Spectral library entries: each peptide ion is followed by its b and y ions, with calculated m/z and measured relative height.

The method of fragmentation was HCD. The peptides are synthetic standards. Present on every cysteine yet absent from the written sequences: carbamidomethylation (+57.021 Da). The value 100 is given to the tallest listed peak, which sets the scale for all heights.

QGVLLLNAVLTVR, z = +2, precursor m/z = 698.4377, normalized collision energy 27
175.119	9	y1
186.087	13	b2
274.187	6	y2
285.156	64	b3
375.235	16	y3
398.240	20	b4
443.279	1	y8^2+
488.319	19	y4
499.821	2	y9^2+
511.324	15	b5
556.364	2	y10^2+
587.388	17	y5
624.408	7	b6
658.425	21	y6
738.451	2	b7
772.468	78	y7
809.488	1	b8
885.552	100	y8
908.556	3	b9
998.636	54	y9
1021.640	2	b10
1111.720	53	y10
1122.688	1	b11
1210.788	6	y11
1267.810	4	y12

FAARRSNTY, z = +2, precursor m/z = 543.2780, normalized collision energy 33
182.081	82	y1
219.113	100	b2
283.129	58	y2
290.150	13	b3
301.680	36	b5^2+
345.196	24	b6^2+
402.217	51	b7^2+
434.225	22	y7^2+
446.251	18	b4
452.741	65	b8^2+
469.744	27	y8^2+
640.305	42	y5
689.384	9	b6
867.443	11	y7

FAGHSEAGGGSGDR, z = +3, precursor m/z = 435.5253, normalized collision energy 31
175.119	64	y1
217.603	23	y4^2+
219.113	5	b2
315.138	5	b6^2+
347.167	70	y3
350.656	5	b7^2+
434.199	58	y4
491.221	61	y5
500.225	6	b5
515.221	7	y11^2+
543.732	6	y12^2+
548.242	46	y6
579.250	26	y13^2+
605.264	100	y7
629.268	26	b6
676.301	46	y8
700.305	14	b7
757.326	7	b8
805.344	23	y9
892.375	52	y10

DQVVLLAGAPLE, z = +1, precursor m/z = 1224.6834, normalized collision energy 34
244.093	58	b2
261.145	6	y2
343.161	100	b3
358.197	68	y3
429.234	11	y4
442.230	81	b4
555.314	47	b5
557.293	3	y6
668.398	16	b6
670.377	2	y7
739.435	8	b7
796.456	13	b8
867.493	5	b9

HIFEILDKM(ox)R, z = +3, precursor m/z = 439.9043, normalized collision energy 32
175.119	12	y1
225.628	7	y3^2+
251.150	63	b2
264.134	2	b4^2+
283.142	7	y4^2+
322.154	7	y2
339.684	11	y5^2+
396.226	11	y6^2+
398.219	23	b3
450.249	22	y3
460.747	3	y7^2+
527.261	100	b4
534.281	13	y8^2+
565.276	46	y4
590.823	4	y9^2+
640.345	40	b5
678.360	23	y5
753.429	2	b6
791.444	6	y6
868.456	2	b7
920.487	4	y7

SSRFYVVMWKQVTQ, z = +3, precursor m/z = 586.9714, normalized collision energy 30
147.076	95	y1
248.124	35	y2
321.156	4	b5^2+
331.172	4	b3
370.690	7	b6^2+
420.224	4	b7^2+
460.737	5	y7^2+
475.251	8	y4
578.784	2	b9^2+
603.346	29	y5
641.304	28	b5
706.861	17	b11^2+
740.373	100	b6
756.395	17	b12^2+
789.425	37	y6
792.921	4	y12^2+
806.919	12	b13^2+
839.441	64	b7
920.466	26	y7
970.482	37	b8
1156.561	13	b9
1284.656	5	b10

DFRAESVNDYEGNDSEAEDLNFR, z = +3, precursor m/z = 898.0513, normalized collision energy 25
175.119	12	y1
322.187	20	y2
419.204	16	b3
436.230	42	y3
490.241	6	b4
517.731	25	b9^2+
549.314	24	y4
599.262	12	b10^2+
619.283	32	b5
655.286	8	y11^2+
663.784	15	b11^2+
664.341	46	y5
683.797	11	y12^2+
692.294	4	b12^2+
706.315	18	b6
748.318	10	y13^2+
749.316	4	b13^2+
793.384	62	y6
805.384	61	b7
806.829	11	b14^2+
829.850	9	y14^2+
850.345	11	b15^2+
864.421	100	y7
914.866	7	b16^2+
919.427	27	b8
993.464	34	y8
1034.454	68	b9
1080.496	56	y9
1195.523	31	y10
1197.517	38	b10
1309.566	15	y11
1326.560	48	b11
1366.587	45	y12
1383.581	15	b12
1495.630	14	y13
1497.624	10	b13
1612.651	4	b14
1699.683	4	b15

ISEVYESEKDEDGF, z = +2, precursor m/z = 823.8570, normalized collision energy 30
166.086	52	y1
201.123	68	b2
223.108	32	y2
330.166	90	b3
338.135	7	y3
429.234	32	b4
710.299	45	y6
721.340	5	b6
839.342	25	y7
926.374	83	y8
1055.416	52	y9
1180.537	5	b10
1218.480	100	y10
1309.579	8	b11
1317.548	25	y11
1424.606	8	b12
1533.623	15	y13

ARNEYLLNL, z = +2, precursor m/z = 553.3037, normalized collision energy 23
132.102	20	y1
246.145	48	y2
359.229	10	y3
374.193	16	b6^2+
430.735	16	b7^2+
471.231	5	b4
487.756	22	b8^2+
634.294	18	b5
747.378	66	b6
860.462	100	b7
974.505	27	b8

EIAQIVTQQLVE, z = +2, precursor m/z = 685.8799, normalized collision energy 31
148.060	71	y1
243.134	33	b2
247.129	100	y2
314.171	8	b3
360.213	10	y3
442.230	52	b4
488.271	10	y4
555.314	77	b5
654.382	77	b6
717.378	4	y6
755.430	21	b7
883.488	27	b8
1011.547	79	b9
1124.631	25	b10